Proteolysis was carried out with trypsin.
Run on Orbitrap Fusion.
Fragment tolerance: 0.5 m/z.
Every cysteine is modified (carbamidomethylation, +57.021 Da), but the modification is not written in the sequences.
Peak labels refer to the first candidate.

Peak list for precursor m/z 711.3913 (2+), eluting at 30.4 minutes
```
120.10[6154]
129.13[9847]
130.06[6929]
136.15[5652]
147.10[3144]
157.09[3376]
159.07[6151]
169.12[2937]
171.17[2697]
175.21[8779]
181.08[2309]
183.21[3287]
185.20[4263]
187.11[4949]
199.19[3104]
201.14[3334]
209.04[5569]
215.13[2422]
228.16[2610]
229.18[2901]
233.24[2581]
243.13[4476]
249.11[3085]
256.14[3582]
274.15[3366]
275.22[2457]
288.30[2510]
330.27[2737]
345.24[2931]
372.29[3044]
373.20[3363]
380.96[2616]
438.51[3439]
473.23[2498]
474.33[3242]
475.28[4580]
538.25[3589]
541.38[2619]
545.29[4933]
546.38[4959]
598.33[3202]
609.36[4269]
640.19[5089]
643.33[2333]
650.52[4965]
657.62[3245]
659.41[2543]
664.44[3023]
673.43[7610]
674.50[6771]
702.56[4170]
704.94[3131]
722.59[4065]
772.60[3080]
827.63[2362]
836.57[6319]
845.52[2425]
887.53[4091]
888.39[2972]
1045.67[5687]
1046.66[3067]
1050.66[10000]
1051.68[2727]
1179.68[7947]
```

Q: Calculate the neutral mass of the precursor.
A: Mass (neutral) 1420.768 Da, computed as (m/z − 1.00728) × 2.

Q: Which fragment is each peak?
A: 175.21 -> y1+ +R; 538.25 -> y4+ +SLY; 609.36 -> y5+ +A; 722.59 -> y6+ +L; 836.57 -> y7+ +N; 475.28 -> y8++ +L; 1050.66 -> y9+ +T; 1179.68 -> y10+ +E; 243.13 -> b2+ +NK; 372.29 -> b3+ +E; 473.23 -> b4+ +T; 215.13 -> a2+; 702.56 -> p-H2O++; 136.15 -> immonium Y; 1051.68 -> y9+ isotope

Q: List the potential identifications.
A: NKETLNLASLYR
Estimated confidence: 99%

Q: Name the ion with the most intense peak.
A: The ion at m/z 1050.66 is y9+, corresponding to the last 9 residues (TLNLASLYR), charge 1+.